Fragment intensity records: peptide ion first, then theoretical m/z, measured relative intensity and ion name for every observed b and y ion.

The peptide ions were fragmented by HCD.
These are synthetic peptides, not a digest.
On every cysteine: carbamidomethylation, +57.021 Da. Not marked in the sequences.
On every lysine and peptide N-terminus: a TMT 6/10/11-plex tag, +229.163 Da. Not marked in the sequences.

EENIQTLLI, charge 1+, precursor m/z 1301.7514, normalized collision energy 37
359.213;290 "b1",
488.255;400 "b2",
602.298;999 "b3",
715.382;400 "b4",
843.441;519 "b5",
944.489;250 "b6",
1057.573;80 "b7",
1170.657;20 "b8"

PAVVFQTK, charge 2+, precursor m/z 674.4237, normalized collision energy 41
327.223;30 "b1",
376.276;999 "y1",
398.260;380 "b2",
477.323;210 "y2",
497.328;410 "b3",
596.397;220 "b4",
605.382;180 "y3",
743.465;80 "b5",
752.450;180 "y4",
851.519;130 "y5",
871.524;50 "b6",
950.587;40 "y6",
972.572;40 "b7"

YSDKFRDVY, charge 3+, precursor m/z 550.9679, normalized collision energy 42
182.081;260 "y1",
281.150;60 "y2",
393.234;270 "b1",
476.779;609 "b4++",
480.266;150 "b2",
528.806;260 "y6++",
550.313;270 "b5++",
552.278;50 "y4",
586.319;50 "y7++",
595.292;999 "b3",
629.835;130 "y8++",
699.346;80 "y5"

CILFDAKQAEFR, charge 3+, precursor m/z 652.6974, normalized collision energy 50
175.119;569 "y1",
322.187;460 "y2",
390.201;999 "b1",
451.230;40 "y3",
503.285;450 "b2",
504.295;80 "y6++",
522.267;80 "y4",
539.814;20 "y7++",
616.369;280 "b3",
650.326;50 "y5",
653.883;30 "b7++",
717.913;10 "b8++",
763.437;50 "b4",
878.464;270 "b5",
891.487;10 "b11++",
949.501;50 "b6",
1078.621;40 "y7",
1193.648;20 "y8",
1340.716;10 "y9"

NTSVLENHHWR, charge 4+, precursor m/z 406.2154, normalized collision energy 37
175.119;999 "y1",
249.632;60 "y3++",
318.162;140 "y4++",
344.213;420 "b1",
361.198;430 "y2",
375.183;100 "y5++",
439.704;90 "y6++",
445.261;589 "b2",
496.246;210 "y7++",
498.257;559 "y3",
532.293;400 "b3",
631.361;60 "b4",
635.316;200 "y4",
749.359;180 "y5",
878.402;150 "y6"

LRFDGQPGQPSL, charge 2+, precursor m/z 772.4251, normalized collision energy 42
132.102;190 "y1",
219.134;869 "y2",
316.187;929 "y3",
343.254;609 "b1",
473.769;599 "b6++",
499.355;220 "b2",
522.295;250 "b7++",
550.806;480 "b8++",
614.835;240 "b9++",
646.424;70 "b3",
761.451;999 "b4",
818.472;519 "b5",
946.531;500 "b6",
1043.583;70 "b7",
1100.605;360 "b8",
1228.664;150 "b9"

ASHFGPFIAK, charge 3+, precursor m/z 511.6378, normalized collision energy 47
263.153;260 "b3++",
301.207;410 "b1",
336.687;70 "b4++",
365.198;210 "b5++",
376.276;430 "y1",
388.239;999 "b2",
413.724;20 "b6++",
447.313;699 "y2",
525.298;649 "b3",
560.397;240 "y3",
672.367;60 "b4",
707.465;90 "y4",
729.388;70 "b5",
804.518;20 "y5",
861.540;10 "y6"

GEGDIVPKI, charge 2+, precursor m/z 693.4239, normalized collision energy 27
287.192;50 "b1",
416.234;200 "b2",
473.256;40 "b3",
489.360;20 "y2",
586.413;999 "y3",
588.283;849 "b4",
627.877;470 "b8++",
685.481;150 "y4",
701.367;200 "b5",
798.565;450 "y5",
800.435;609 "b6",
970.613;90 "y7"

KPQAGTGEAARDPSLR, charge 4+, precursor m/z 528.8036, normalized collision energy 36
175.119;260 "y1",
288.203;10 "y2",
294.218;340 "b1++",
375.235;20 "y3",
406.773;60 "b3++",
407.730;10 "y7++",
442.292;50 "b4++",
443.249;190 "y8++",
470.803;50 "b5++",
472.288;999 "y4",
521.326;40 "b6++",
536.281;20 "y10++",
547.642;809 "b12+++",
549.837;110 "b7++",
586.805;20 "y11++",
587.315;70 "y5",
587.428;90 "b1",
609.004;140 "b14+++",
614.359;320 "b8++",
646.698;90 "b15+++",
649.877;100 "b9++",
650.834;80 "y13++",
685.396;60 "b10++",
714.863;50 "y14++",
763.390;290 "y15++"

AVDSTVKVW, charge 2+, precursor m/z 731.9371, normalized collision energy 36
205.097;20 "y1",
301.207;480 "b1",
304.166;10 "y2",
400.276;240 "b2",
515.303;849 "b3",
580.358;999 "b7++",
602.335;170 "b4",
629.892;549 "b8++",
661.423;360 "y3",
703.382;390 "b5",
760.492;160 "y4",
802.451;360 "b6",
861.540;100 "y5",
948.572;430 "y6",
1063.599;220 "y7",
1162.667;180 "y8"